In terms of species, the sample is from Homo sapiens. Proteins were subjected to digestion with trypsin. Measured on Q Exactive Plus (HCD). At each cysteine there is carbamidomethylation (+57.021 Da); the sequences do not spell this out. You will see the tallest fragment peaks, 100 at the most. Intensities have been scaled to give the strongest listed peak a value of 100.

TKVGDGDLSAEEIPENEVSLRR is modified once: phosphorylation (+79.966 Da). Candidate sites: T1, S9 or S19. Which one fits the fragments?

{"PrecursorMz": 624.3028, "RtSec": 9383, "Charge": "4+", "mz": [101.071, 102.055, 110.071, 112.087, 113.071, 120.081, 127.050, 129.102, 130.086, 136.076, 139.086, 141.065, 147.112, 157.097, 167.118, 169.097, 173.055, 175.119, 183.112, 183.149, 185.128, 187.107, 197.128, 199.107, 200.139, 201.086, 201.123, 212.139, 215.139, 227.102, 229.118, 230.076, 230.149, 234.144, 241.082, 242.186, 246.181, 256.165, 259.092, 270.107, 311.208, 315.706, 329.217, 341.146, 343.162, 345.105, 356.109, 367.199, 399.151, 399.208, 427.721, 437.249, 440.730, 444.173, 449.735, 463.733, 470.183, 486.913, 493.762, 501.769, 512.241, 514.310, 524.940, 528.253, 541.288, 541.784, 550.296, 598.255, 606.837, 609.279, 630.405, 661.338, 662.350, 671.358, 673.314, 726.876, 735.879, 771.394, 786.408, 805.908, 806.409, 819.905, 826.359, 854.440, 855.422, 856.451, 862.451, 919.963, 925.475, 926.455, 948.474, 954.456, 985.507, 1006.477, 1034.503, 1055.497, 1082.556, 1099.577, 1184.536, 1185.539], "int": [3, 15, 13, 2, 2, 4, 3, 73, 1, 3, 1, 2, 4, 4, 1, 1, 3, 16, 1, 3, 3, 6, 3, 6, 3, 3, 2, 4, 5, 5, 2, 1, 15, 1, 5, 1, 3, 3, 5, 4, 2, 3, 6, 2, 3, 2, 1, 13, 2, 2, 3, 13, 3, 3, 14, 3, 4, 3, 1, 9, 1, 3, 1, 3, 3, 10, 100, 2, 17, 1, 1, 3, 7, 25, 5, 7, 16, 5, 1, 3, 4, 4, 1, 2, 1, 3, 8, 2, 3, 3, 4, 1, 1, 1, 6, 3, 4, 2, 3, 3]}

There is a fit between b2 at 230.149, b3 at 329.217 and b7 at 673.314 and S9, and none between b2 at 230.149, b3 at 329.217 and b7 at 673.314 and T1. Putting the modification on S9 matches y9++ at 550.296, y10++ at 606.837 and y11++ at 671.358; putting it on S19 does not. The modified site is S9, giving TKVGDGDLS(+79.97)AEEIPENEVSLRR.

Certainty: 0.99
Identified fragments:
550.296,y9++
129.102,internal-VG-CO
671.358,y11++
606.837,y10++
735.879,y12++
175.119,y1
230.149,b2
102.055,immonium E
367.199,y9+++
437.249,y7++
541.784,y9-NH3++
501.769,y8++
862.451,y15-H3PO4++
726.876,y12-H2O++
662.350,y11-H2O++
329.217,b3
1034.503,y19-H3PO4++
187.107,internal-VS
199.107,internal-PE-CO
259.092,internal-EE
227.102,internal-PE
673.314,b7
771.394,y13++
241.082,internal-EE-H2O
212.139,b2-H2O
948.474,y17-H3PO4++
157.097,internal-VG
806.409,y14-H3PO4++ iso1
1082.556,y9-NH3
805.908,y14-H3PO4++
926.455,b10-H3PO4
173.055,internal-GD
541.288,y9-H2O++
514.310,y4-NH3
1185.539,b12-H3PO4 iso1
315.706,y5++
528.253,b11-H3PO4++
463.733,b10-H3PO4++
1184.536,b12-H3PO4
343.162,internal-NEV
1055.497,b11-H3PO4
201.086,internal-AE
112.087,immonium R-NH3
345.105,internal-GDGD
1099.577,y9
311.208,b3-H2O
919.963,y16-H3PO4++
201.123,internal-SL
229.118,internal-DL
341.146,internal-PEN
630.405,y5
985.507,y8-NH3
855.422,b9-H3PO4
183.112,internal-SL-H2O
169.097,internal-VS-H2O
230.076,internal-GDG